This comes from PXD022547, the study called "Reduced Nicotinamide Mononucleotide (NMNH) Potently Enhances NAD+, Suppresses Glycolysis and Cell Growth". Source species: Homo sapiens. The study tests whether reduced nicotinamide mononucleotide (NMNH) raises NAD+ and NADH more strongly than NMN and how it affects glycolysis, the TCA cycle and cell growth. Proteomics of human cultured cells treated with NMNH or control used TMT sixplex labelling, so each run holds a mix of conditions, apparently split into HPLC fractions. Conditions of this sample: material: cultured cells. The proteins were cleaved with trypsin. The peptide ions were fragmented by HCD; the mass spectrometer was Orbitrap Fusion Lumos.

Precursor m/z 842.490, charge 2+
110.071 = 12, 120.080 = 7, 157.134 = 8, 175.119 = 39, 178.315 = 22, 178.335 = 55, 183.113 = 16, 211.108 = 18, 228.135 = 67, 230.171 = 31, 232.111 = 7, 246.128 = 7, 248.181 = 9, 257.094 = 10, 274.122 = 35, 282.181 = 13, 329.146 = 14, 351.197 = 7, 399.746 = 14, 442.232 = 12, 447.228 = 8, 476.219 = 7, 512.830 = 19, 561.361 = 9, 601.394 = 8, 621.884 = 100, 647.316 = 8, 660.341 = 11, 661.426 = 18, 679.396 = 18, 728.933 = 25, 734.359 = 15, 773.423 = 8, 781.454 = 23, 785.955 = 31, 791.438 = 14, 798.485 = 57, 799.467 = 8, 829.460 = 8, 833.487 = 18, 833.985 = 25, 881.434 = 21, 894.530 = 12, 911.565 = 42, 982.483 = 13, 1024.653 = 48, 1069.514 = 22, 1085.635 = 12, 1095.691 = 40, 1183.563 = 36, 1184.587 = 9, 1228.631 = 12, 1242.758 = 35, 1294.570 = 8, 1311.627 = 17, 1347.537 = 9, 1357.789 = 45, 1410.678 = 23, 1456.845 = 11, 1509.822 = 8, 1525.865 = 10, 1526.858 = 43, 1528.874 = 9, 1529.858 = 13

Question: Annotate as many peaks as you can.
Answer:
110.071  Imm-H
120.080  Imm-F
175.119  y1
211.108  b2-NH3
228.135  b2
230.171  intact tag
329.146  internal NVD
442.232  b4
447.228  internal DFAL
476.219  internal NVDF
512.830  y6^2
621.884  y8^2
660.341  b6
661.426  y3
679.396  y9^2
728.933  y10^2
773.423  b7
781.454  y4-NH3
785.955  y11^2
798.485  y4
833.487  precursor-H2O^2
833.985  precursor-NH3^2
911.565  y5
1024.653  y6
1095.691  y7
1242.758  y8
1357.789  y9
1456.845  y10

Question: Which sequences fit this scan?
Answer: LNVDFALIHK(tmt)ER (99%)

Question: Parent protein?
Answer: Ribose-phosphate pyrophosphokinase 1 (PRPS1, P60891), residues 185 to 196 (other genes whose proteins hold it: 1).

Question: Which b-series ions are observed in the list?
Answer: b2, b4, b6 and b7.

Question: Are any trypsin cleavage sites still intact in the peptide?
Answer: missed=1; after K10.